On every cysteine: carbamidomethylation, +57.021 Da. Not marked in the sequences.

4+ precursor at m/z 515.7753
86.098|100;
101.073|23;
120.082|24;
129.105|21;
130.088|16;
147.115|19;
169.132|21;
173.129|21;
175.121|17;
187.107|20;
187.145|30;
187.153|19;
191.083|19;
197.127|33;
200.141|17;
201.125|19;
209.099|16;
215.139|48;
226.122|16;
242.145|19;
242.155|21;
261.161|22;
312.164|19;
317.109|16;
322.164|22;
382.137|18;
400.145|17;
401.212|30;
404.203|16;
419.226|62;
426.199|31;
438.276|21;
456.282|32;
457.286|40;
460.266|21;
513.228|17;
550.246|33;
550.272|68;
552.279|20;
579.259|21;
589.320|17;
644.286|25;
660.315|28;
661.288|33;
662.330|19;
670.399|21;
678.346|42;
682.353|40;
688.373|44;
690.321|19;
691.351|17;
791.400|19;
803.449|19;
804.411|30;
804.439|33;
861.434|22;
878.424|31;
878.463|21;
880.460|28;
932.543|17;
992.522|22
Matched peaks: 147.115 = y1, 261.161 = y2, 419.226 = y4, 550.272 = y5, 791.400 = y7, 878.424 = y8, 215.139 = b2, 456.282 = b4, 130.088 = y1-NH3, 401.212 = y4-H2O, 660.315 = y6-H2O, 661.288 = y6-NH3, 197.127 = b2-H2O, 438.276 = b4-H2O, 187.145 = a2, 317.109 = internal DNS, 426.199 = internal PVDN, 513.228 = internal PVDNS, 86.098 = imm(L/I)
Rank 1: LTLQPVDNSTISLQMGTNK, 0.90
Modifications: none
Elemental formula: C87H150N24O31S
Matched intensity: 41%
Backbone bonds with an ion: 8 of 18
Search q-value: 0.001
From protein: Calponin-3 (CNN3, Q15417)
Residues: 233-251
Species: Homo sapiens

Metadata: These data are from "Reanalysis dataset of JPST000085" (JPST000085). Organism(s): Homo sapiens. Experimental condition: strain: 585A1 induced pluripotent stem cell line; material: cells. Protein cleavage by trypsin. Mass spectrometer: TripleTOF 5600.